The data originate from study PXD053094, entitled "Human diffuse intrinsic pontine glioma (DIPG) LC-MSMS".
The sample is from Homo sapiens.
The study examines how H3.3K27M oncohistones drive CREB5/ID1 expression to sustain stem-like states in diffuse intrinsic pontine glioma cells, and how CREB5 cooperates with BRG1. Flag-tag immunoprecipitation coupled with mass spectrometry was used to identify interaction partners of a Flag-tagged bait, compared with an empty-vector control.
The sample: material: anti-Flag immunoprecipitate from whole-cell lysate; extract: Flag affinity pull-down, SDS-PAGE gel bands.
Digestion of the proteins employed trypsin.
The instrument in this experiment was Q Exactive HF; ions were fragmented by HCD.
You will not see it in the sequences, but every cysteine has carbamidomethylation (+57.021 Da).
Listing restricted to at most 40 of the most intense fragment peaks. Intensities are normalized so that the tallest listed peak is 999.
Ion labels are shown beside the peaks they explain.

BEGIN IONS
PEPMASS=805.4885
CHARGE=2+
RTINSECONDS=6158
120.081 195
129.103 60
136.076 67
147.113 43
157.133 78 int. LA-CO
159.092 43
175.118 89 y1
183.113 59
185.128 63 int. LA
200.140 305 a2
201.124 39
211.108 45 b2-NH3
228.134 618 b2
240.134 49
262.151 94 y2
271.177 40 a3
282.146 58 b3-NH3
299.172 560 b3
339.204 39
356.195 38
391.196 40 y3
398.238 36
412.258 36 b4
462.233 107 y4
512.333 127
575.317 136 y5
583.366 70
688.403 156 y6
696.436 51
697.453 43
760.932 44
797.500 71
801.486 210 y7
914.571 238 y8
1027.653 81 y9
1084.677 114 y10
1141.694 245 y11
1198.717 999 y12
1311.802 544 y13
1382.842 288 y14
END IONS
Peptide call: NLALGGGLLLLLAESR (secure)
Mass error: +3.8 ppm; Explained intensity: 83%; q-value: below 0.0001; From protein: Surfeit locus protein 4 (SURF4, O15260); Residues: 120-135; Order not fixed by the main ion series: N1-L2